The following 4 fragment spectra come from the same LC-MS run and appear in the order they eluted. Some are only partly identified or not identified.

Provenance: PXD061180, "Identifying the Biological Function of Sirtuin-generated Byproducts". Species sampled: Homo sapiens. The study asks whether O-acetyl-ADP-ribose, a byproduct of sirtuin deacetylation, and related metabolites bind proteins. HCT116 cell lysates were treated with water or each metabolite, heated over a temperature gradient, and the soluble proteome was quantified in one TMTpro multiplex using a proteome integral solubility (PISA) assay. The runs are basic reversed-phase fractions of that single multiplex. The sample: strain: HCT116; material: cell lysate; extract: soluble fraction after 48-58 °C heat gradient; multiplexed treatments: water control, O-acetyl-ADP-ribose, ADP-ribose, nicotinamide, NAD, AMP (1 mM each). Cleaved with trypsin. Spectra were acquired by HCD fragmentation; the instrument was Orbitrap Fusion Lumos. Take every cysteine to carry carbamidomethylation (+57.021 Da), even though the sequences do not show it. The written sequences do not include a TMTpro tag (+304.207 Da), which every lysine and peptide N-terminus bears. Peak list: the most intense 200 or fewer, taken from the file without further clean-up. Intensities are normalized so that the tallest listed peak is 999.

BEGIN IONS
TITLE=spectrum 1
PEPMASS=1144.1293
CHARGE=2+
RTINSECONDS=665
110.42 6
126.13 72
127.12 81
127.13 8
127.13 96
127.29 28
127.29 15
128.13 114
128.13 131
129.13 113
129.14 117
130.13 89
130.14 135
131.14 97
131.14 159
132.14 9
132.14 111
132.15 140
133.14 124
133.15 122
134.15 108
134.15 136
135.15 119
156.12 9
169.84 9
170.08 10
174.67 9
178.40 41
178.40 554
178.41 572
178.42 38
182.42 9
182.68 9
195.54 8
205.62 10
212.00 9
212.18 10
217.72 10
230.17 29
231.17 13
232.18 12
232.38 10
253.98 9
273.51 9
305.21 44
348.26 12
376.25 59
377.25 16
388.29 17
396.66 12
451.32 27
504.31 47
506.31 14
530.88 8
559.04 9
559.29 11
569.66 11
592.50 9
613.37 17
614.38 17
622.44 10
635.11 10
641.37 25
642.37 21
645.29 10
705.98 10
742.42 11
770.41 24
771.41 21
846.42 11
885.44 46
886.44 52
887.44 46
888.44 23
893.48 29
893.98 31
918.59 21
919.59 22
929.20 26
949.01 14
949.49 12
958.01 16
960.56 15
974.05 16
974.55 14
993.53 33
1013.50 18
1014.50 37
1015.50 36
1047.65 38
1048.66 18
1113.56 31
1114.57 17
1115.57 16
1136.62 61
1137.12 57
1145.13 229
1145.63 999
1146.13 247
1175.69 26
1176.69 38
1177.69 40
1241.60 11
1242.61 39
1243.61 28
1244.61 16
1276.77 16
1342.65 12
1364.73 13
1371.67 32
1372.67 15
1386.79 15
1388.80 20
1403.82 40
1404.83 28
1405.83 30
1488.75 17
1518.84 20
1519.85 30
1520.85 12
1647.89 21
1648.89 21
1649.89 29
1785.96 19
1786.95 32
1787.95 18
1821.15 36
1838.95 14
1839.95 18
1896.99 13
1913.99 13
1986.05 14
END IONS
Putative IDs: unassigned
Observed mass: 2286.244 Da

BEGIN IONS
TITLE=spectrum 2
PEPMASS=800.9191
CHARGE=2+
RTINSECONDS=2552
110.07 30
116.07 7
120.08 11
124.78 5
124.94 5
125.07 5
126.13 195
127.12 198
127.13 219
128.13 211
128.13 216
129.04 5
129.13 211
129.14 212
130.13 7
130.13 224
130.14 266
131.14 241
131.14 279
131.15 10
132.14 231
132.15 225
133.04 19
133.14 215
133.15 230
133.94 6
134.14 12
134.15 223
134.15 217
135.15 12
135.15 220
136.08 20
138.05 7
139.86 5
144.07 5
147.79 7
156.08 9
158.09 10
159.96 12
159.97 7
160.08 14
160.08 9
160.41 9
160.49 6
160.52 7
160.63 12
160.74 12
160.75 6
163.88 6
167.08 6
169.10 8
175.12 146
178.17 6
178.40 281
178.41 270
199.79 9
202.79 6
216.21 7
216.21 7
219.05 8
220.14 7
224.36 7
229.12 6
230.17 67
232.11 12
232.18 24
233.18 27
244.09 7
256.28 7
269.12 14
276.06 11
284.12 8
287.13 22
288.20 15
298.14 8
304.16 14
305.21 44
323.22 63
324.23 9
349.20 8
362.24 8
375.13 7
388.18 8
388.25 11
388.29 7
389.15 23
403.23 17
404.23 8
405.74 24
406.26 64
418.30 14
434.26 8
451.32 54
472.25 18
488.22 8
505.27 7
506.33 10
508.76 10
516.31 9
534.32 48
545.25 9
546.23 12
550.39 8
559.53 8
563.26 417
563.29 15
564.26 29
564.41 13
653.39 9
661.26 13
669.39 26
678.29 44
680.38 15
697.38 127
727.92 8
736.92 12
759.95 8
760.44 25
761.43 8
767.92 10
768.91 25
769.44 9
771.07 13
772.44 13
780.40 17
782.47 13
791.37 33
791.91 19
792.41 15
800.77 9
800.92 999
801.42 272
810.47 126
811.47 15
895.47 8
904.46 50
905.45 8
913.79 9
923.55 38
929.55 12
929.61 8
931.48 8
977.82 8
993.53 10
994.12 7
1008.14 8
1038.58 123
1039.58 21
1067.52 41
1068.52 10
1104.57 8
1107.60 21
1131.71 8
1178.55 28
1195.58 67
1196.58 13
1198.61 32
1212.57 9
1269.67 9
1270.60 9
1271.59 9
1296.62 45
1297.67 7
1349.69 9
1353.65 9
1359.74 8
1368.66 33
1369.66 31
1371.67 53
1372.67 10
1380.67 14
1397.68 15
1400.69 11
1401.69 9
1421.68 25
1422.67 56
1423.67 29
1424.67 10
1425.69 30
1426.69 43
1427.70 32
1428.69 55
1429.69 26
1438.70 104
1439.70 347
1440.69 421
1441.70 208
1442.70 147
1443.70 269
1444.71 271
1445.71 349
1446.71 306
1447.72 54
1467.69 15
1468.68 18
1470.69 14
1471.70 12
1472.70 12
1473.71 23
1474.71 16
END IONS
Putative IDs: unidentified
Observed mass: 1599.824 Da

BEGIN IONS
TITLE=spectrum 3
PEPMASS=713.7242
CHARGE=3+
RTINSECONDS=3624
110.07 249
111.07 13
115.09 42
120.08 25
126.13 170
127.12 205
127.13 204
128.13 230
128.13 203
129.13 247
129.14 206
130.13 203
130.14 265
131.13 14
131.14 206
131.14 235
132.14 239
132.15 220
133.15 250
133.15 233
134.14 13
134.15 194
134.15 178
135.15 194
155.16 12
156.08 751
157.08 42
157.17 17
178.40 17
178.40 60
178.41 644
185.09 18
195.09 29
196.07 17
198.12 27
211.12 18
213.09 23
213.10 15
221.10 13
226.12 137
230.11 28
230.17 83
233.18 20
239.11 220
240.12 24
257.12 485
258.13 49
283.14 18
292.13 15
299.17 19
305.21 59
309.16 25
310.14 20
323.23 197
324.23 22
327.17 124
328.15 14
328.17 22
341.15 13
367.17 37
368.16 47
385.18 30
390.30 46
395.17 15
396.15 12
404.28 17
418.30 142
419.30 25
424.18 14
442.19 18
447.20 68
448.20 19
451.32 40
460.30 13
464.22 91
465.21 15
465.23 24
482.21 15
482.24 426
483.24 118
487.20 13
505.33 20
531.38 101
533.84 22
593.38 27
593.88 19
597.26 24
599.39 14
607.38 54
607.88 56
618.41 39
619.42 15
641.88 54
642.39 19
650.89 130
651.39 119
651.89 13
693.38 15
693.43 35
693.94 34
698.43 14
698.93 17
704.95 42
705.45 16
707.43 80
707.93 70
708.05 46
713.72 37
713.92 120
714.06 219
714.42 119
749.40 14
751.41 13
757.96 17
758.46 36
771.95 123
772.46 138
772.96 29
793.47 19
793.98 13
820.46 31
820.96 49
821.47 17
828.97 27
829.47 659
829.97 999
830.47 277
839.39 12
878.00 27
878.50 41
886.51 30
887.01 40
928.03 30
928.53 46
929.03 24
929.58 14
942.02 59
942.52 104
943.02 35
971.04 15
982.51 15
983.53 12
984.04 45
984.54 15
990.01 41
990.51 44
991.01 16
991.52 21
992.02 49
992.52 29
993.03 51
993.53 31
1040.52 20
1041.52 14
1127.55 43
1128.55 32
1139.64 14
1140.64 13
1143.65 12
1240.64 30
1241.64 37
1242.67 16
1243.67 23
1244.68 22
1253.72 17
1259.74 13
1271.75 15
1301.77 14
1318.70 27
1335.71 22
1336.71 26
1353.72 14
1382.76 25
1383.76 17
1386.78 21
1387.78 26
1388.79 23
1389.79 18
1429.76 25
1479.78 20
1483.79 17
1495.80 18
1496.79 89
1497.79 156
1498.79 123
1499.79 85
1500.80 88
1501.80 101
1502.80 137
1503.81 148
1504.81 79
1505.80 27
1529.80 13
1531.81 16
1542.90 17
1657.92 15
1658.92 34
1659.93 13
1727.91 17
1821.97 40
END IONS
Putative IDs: none found
Observed mass: 2138.151 Da

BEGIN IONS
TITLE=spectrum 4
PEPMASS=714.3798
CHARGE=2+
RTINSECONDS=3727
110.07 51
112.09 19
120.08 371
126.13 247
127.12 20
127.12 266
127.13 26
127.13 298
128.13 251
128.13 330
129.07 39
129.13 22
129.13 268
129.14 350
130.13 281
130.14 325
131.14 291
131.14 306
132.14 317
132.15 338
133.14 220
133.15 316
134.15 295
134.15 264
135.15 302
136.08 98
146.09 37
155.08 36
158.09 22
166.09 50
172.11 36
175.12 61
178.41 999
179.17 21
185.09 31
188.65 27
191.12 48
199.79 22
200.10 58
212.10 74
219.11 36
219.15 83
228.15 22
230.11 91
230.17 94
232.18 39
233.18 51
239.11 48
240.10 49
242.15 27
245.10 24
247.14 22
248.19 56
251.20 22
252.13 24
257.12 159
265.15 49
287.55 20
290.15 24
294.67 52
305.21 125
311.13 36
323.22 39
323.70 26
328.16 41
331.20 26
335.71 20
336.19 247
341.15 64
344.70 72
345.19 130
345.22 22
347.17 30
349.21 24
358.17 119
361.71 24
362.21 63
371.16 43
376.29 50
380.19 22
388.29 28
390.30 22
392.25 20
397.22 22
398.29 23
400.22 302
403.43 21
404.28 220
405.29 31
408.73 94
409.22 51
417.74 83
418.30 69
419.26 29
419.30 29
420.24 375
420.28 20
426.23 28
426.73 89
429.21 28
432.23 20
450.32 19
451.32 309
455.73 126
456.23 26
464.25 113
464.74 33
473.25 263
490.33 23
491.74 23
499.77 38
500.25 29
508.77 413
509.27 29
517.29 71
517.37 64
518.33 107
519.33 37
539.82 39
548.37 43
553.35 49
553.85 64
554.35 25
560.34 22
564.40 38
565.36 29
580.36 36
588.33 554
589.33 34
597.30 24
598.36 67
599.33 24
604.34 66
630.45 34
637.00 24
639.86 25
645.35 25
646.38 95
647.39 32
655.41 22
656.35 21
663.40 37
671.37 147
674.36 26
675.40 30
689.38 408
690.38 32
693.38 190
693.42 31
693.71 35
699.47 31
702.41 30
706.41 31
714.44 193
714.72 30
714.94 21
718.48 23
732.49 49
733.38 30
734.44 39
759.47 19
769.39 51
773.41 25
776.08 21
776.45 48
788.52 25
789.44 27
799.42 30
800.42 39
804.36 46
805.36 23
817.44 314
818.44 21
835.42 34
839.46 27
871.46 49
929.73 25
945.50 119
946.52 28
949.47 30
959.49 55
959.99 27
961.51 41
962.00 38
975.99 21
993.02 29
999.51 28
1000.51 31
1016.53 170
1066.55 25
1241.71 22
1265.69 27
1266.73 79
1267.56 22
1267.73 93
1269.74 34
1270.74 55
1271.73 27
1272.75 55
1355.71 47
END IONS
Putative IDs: unknown
Observed mass: 1426.745 Da